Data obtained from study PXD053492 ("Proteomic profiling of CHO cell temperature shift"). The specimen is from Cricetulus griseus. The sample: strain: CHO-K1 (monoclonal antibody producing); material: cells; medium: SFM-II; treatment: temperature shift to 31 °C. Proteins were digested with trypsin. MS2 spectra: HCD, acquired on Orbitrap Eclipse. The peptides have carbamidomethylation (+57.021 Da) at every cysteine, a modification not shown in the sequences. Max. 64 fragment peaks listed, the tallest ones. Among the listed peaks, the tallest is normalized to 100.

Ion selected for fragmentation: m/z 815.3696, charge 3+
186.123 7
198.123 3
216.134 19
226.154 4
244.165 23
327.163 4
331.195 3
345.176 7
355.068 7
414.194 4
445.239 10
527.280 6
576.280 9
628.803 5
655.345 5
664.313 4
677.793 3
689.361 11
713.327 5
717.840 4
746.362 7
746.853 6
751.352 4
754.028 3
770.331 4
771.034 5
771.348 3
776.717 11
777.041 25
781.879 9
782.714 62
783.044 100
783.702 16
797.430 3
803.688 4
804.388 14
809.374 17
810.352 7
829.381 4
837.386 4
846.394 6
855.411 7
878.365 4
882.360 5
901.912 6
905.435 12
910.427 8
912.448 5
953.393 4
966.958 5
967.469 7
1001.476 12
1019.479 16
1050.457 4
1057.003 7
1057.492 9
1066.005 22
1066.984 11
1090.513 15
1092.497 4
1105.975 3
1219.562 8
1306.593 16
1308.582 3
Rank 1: SKES[+79.9663]LQEAGKSEANTDLMGGSPK 99%
Modifications: phosphorylation on S4
Error: -2.8 ppm
Share of listed intensity explained: 79%
Bonds covered: 19 of 22
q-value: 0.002
Precursor neutral mass: 2443.087 Da
Order not shown by the fragments: S1-K2, P22-K23
What each peak is:
m/z 783.044: prec-H3PO4+++ isotope
m/z 782.714: prec-H3PO4+++
m/z 244.165: y2
m/z 1066.005: y21-H3PO4++
m/z 216.134: b2
m/z 809.374: prec-H2O+++
m/z 1306.593: y13
m/z 1019.479: y10
m/z 1090.513: y11
m/z 804.388: y8
m/z 1001.476: y10-H2O
m/z 905.435: y9
m/z 689.361: y7
m/z 445.239: y5
m/z 576.280: y6
m/z 781.879: y16++
m/z 1219.562: y12
m/z 910.427: y18++
m/z 345.176: b3
m/z 855.411: b8-H3PO4
m/z 186.123: internal GK
m/z 746.362: y15++
m/z 527.280: b5-H3PO4
m/z 846.394: y17++
m/z 901.912: y18-NH3++
m/z 882.360: b7
m/z 912.448: b9-H3PO4
m/z 966.958: y19++
m/z 655.345: b6-H3PO4
m/z 713.327: b13++
m/z 628.803: b12-H3PO4++
m/z 327.163: b3-H2O
m/z 414.194: b4-H3PO4
m/z 770.331: b14++
m/z 953.393: b8
m/z 1050.457: y20++
m/z 837.386: y17-H2O++
m/z 829.381: b16-H3PO4++
m/z 226.154: y2-H2O
m/z 717.840: y14++
m/z 878.365: b16++
m/z 677.793: b12++
m/z 1105.975: y21-H2O++
m/z 198.123: b2-H2O
m/z 331.195: y3